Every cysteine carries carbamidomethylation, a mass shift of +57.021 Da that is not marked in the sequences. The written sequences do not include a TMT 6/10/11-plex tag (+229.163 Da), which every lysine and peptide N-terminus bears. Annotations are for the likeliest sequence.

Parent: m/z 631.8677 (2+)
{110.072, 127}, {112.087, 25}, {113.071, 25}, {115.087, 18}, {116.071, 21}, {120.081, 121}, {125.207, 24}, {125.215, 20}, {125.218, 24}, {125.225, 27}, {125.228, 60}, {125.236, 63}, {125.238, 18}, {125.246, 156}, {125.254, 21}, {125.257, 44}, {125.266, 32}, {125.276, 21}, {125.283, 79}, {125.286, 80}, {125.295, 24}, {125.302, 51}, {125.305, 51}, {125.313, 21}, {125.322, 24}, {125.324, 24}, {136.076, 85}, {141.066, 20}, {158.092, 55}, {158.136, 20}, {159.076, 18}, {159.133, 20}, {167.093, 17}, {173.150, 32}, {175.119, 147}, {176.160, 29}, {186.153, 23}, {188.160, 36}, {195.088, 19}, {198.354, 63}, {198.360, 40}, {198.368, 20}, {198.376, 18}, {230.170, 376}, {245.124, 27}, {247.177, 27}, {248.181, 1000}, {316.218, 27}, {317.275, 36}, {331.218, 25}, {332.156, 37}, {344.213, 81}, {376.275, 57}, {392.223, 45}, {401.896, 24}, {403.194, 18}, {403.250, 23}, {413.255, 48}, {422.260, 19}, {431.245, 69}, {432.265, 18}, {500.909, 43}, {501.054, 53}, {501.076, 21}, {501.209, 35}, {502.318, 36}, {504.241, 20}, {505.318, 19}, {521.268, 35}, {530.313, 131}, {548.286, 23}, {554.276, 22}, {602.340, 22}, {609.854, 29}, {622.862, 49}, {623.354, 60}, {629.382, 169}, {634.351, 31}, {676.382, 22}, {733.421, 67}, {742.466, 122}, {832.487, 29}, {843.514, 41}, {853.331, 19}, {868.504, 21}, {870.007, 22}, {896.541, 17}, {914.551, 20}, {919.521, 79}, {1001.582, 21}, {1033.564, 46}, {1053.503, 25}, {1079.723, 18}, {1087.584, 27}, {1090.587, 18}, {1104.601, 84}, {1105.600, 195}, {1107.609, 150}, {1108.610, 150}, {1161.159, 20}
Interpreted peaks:
| m/z | ion |
|---|---|
| 112.087 | imm R-NH3 |
| 158.092 | y1-NH3 |
| 175.119 | y1 |
| 230.170 | tag ion |
| 245.124 | y2-NH3 |
| 316.218 | a1 |
| 332.156 | y3-NH3 |
| 344.213 | b1 |
| 403.194 | y4-NH3 |
| 403.250 | a2 |
| 431.245 | b2 |
| 502.318 | a3 |
| 504.241 | y5-NH3 |
| 521.268 | y5 |
| 530.313 | b3 |
| 622.862 | p-H2O²⁺ |
| 623.354 | p-NH3²⁺ |
| 629.382 | b4 |
| 634.351 | y6 |
| 733.421 | y7 |
| 742.466 | b5 |
| 832.487 | y8 |
| 843.514 | b6 |
| 896.541 | b7-H2O |
| 914.551 | b7 |
| 919.521 | y9 |
| 1001.582 | b8 |
Candidate: NSVVLTASSR
Conf.: 0.99
Mods: only the fixed ones
Monoisotopic mass: 1261.7193 Da
Mass error: +1.2 ppm
Intensity explained: 31%
Bond coverage: 9 of 9
Order not shown by the fragments: none

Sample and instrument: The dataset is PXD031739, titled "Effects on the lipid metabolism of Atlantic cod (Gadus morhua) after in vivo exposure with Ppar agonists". organism=Gadus morhua. Liver lysed in urea, trypsin digested, TMT 10-plex labelled, high-pH reversed-phase fractionated into 8 fractions, 2-hour nano-LC gradient, Q Exactive HF. Experimental condition: material: liver. Digestion of the proteins employed trypsin. Precursors were fragmented using HCD.